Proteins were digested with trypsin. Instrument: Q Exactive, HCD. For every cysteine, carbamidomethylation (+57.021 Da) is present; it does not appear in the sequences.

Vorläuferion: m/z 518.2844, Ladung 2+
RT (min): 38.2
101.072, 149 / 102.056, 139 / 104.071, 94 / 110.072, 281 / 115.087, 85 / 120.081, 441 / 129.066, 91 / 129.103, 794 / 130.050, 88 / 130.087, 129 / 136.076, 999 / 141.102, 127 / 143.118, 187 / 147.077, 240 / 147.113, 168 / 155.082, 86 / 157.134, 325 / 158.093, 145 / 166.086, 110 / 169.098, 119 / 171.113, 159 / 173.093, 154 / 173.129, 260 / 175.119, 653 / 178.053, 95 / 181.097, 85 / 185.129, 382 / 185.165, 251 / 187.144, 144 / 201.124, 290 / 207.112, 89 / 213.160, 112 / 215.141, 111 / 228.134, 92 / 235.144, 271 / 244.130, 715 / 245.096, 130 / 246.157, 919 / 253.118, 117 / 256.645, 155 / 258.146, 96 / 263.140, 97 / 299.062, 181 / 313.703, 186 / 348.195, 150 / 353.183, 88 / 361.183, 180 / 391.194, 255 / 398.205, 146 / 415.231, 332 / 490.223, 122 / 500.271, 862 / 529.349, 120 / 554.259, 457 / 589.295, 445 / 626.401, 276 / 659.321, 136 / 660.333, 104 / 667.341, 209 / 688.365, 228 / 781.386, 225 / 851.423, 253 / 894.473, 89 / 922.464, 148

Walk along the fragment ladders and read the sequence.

With a charge of 2+, the precursor at m/z 518.2844 amounts to 1034.554 Da as a neutral molecule.

Stepping through the y ions from the C-terminus, beginning from water plus a proton (19.018):
y1 175.119: +156.101 = R
y2 246.157: +71.038 = A
y3 361.183: +115.026 = a mass that would fit D
y4 490.223: +129.040 = E
y5 589.295: +99.072 = V
y6 688.365: +99.070 = V
y7 851.423: +163.058 = Y
y8 922.464: +71.041 = A
The gap from the last y ion to the whole peptide (MH+) is 113.10, which corresponds to L/I

b ions read from the N-terminal end; the starting point is a proton (1.007):
b2 185.129: +184.122 = a gap that could be A + L/I
b3 348.195: +163.066 = Y

The steps fix LAYVVE<gap 115.026>AR, where a mass stands for residues that they leave open. Mass does not tell L from I, so L stands for either.

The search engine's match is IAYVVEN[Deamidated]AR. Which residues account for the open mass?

115.026: N[Deamidated], 115.027 by calculation
Peptide mass: 1034.540 Da (calculated).

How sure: highly likely
Marked peaks: Imm-Y 136.08, y_2 246.16, y_1 175.12, y_5 589.30, b_2 185.13, a_2 157.13, y_7 851.42, y_6 688.37, y_3 361.18, b_3 348.20, y_8 922.46, y_1-NH3 158.09, Imm-E 102.06, y_4 490.22